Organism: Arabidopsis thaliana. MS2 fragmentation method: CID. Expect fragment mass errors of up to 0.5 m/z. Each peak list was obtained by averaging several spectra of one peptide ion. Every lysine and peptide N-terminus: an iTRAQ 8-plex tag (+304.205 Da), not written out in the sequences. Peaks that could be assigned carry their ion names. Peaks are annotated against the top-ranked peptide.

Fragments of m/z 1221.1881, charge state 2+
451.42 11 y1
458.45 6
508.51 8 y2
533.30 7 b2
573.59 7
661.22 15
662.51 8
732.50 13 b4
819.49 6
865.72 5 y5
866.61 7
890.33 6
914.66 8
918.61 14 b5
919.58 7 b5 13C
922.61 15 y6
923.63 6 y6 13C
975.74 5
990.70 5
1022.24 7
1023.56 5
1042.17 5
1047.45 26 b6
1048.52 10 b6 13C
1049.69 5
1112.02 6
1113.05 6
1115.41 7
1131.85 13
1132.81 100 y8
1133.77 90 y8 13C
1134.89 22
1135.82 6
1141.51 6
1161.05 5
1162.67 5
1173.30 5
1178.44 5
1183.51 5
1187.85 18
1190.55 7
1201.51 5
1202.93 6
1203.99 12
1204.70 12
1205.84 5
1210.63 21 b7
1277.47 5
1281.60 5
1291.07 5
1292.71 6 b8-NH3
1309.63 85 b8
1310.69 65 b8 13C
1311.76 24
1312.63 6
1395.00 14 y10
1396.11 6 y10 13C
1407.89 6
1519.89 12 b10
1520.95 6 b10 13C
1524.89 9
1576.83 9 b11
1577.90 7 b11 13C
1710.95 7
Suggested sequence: DIQAWEYVPLGPFLGK [99%]
Modified residues: only the fixed ones
Chemical formula: C103[13C]14H177N25[15N]2O29
Intensity explained: 63%